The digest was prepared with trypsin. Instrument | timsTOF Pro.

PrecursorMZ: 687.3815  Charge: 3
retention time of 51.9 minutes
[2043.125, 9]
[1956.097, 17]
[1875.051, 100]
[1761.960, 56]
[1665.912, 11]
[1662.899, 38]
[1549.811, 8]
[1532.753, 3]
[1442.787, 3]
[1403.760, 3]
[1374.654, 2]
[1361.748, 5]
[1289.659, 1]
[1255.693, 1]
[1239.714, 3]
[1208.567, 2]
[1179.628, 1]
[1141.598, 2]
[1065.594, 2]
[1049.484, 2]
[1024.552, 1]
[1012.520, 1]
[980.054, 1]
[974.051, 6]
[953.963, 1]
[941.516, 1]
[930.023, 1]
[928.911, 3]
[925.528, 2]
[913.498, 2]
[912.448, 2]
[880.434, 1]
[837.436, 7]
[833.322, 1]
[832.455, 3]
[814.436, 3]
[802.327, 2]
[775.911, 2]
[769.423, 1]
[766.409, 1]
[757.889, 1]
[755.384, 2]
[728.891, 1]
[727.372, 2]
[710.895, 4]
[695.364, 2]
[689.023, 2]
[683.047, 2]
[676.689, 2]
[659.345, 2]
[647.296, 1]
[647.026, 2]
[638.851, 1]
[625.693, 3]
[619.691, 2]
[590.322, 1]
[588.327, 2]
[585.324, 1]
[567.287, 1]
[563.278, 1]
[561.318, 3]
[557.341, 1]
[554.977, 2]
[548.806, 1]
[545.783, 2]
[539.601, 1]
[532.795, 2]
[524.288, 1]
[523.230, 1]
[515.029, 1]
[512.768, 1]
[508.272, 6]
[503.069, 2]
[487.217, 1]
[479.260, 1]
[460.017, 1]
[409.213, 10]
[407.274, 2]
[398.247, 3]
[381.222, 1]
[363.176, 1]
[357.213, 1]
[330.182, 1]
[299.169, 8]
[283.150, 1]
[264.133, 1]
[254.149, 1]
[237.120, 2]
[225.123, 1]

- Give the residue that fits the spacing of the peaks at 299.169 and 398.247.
  The gap equals 99.078 and corresponds to valine (V), which has a residue mass of 99.068.

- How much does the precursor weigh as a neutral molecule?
  Computed: 2059.123 Da. Method: (m/z − 1.00728) × 3.

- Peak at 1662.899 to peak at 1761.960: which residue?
  The gap amounts to 99.061; the matching residue is valine (V) at residue mass 99.068.

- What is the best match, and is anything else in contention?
  NALVIEQLDKVDTIVFDK
P(correct): 0.99

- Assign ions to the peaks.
  299.17,b3+
357.21,LDK internal
398.25,b4+
409.21,y3+
508.27,y4+
524.29,y9-NH3++
532.80,y9++
590.32,y10++
625.69,y16+++
710.90,y12++
766.41,y13-H2O++
837.44,y7+
1179.63,y10+
1403.76,y12-NH3+
1549.81,y13+
1662.90,y14+
1761.96,y15+
1875.05,y16+